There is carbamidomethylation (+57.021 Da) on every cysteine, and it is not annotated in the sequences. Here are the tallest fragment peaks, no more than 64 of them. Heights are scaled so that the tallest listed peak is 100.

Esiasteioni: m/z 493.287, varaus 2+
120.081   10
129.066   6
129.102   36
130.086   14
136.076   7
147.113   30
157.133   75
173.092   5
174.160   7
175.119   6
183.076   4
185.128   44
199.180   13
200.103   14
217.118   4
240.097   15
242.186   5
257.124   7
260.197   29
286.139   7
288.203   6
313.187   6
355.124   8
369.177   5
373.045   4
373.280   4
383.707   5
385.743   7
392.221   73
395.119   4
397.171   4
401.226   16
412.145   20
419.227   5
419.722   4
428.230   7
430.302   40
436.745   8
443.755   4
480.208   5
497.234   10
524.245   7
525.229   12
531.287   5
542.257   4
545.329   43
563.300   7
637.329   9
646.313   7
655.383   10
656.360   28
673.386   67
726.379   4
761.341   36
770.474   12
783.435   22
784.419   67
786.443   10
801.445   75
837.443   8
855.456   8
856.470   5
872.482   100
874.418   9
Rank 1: LAQQDGLLK, probability 99%
Modified residues: none | Calculated mass: 984.5604 Da | Explained intensity: 73% | Bond coverage: 8 of 8 | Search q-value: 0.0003 | Protein: Small ribosomal subunit protein eS21 (RPS21B, A0A1D8PCG7) | Location: 72-80 | Taxon: Candida albicans | Measured neutral mass: 984.559 Da | Order not shown by the fragments: none
Labelled peaks:
147.113  y(1)
260.197  y(2)
373.280  y(3)
430.302  y(4)
545.329  y(5)
673.386  y(6)
801.445  y(7)
401.226  y(7) 2+
872.482  y(8)
436.745  y(8) 2+
185.128  b(2)
313.187  b(3)
726.379  b(7)
129.102  y(1)-H2O
130.086  y(1)-NH3
242.186  y(2)-H2O
656.360  y(6)-NH3
783.435  y(7)-H2O
784.419  y(7)-NH3
392.221  y(7)-H2O 2+
855.456  y(8)-NH3
428.230  y(8)-NH3 2+
157.133  a(2)
200.103  int. AQ
257.124  int. QQ
286.139  int. DGL

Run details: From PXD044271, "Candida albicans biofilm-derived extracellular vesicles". The analysed material came from Candida albicans. Conditions of this sample: strain: SC5314; material: biofilm-derived extracellular vesicles; medium: RPMI 1640 with HEPES; time: 48 h biofilm growth. Enzymatic digestion was performed using trypsin. Instrument used: Q Exactive HF.